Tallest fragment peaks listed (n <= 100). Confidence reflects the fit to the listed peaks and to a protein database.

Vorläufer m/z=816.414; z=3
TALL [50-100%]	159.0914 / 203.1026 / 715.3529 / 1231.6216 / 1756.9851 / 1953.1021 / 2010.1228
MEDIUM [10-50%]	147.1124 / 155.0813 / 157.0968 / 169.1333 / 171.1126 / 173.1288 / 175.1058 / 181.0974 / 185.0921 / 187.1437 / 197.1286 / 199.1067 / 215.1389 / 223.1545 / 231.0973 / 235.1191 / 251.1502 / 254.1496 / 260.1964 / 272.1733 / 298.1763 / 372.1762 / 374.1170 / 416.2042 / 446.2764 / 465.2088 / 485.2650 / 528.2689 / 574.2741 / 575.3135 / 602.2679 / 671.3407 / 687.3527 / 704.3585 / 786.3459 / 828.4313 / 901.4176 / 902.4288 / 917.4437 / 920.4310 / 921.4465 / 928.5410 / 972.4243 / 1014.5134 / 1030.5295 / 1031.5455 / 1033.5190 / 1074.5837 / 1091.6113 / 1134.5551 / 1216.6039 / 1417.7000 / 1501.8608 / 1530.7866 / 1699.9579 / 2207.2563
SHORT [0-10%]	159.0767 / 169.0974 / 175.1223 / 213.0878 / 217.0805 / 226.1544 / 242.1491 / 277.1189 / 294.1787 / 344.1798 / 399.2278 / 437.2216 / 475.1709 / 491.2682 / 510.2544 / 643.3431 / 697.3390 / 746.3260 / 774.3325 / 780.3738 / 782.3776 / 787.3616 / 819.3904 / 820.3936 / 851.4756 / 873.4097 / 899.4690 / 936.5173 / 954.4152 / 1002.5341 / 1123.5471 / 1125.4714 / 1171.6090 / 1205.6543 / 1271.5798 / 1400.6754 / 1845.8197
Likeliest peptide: TTITEPHHIWPTLTDEEWIK
Est. probability: 0.99
PTMs: none
Molecular formula: C113H167N27O34
Calculated monoisotopic mass: 2446.2169 Da
Matched intensity: 40%
Cleavages seen: 13 of 19
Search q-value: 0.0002
Taxon: Homo sapiens
Observed mass: 2446.220 Da
Residues the ladder does not order: I3-H8
What each peak is: y1 = 147.11; y2 = 260.20; y3 = 446.28; y4 = 575.31; y5 = 704.36; y6 = 819.39; y7 = 920.43; y8 = 1033.52; y9 = 1134.56; y10 = 1231.62; y11 = 1417.70; y12 = 1530.79; b2 = 203.10; b8 = 917.44; b9 = 1030.53; b10 = 1216.60; y7-H2O = 902.43; y11-NH3 = 1400.68; b2-H2O = 185.09; b3-H2O = 298.18; b4-H2O = 399.23; b5-H2O = 528.27; a2 = 175.11; a9 = 1002.53; internal ITE = 344.18; internal PHH = 372.18; internal DEE = 374.12; internal TEPH = 465.21; internal PHHIW = 671.34; imm(W) = 159.09

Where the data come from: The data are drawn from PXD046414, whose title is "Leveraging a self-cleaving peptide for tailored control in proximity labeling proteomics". The sample was taken from Homo sapiens. TurboID proximity labeling with a T2A self-cleaving peptide (split) versus a non-cleaving mutant (link) design, so that the protein of interest is present in both the experimental and control setups at matched expression levels. It was applied to the glucocorticoid receptor and the SARS-CoV-2 nucleocapsid and NSP7 proteins in doxycycline-inducible human cells. Biotinylated proteins were enriched on streptavidin and identified by LC-MS/MS. Conditions of this sample: material: cells; extract: streptavidin pull-down of biotinylated proteins. Digestion was done with trypsin. The measurements were made on Q Exactive HF. The software merged each recognised isotope cluster into one peak at charge 1.